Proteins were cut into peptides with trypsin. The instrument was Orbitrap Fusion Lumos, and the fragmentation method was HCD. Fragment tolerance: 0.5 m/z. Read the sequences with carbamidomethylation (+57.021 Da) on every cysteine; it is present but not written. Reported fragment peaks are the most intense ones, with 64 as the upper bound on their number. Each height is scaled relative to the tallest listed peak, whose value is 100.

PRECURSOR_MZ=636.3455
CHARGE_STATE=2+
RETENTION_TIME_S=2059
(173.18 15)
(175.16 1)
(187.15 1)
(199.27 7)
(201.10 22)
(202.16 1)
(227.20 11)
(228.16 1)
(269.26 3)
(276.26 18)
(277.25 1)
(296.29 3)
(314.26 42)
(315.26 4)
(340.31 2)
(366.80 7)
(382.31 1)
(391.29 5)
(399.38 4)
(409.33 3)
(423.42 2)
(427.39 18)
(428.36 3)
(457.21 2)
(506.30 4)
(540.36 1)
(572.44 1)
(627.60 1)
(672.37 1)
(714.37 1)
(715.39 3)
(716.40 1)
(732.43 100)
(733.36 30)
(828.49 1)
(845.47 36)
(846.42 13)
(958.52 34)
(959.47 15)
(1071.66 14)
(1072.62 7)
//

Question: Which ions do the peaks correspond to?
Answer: y1 at 175.16, y2 at 276.26, y3 at 391.29, y4 at 506.30, y6 at 732.43, y6++ at 366.80, y7 at 845.47, y7++ at 423.42, y8 at 958.52, y9 at 1071.66, b2 at 201.10, b3 at 314.26, b4 at 427.39, y6-H2O at 714.37, y6-NH3 at 715.39, b3-H2O at 296.29, b4-H2O at 409.33, a2 at 173.18, a4 at 399.38, b4 isotope at 428.36, y6-NH3 isotope at 716.40, y6 isotope at 733.36, y7 isotope at 846.42, y8 isotope at 959.47, y9 isotope at 1072.62

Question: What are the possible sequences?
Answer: SIIIIPEDDTR
Conf.: 99%

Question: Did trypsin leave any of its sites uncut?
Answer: Zero.

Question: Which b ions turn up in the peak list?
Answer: b2, b3 and b4.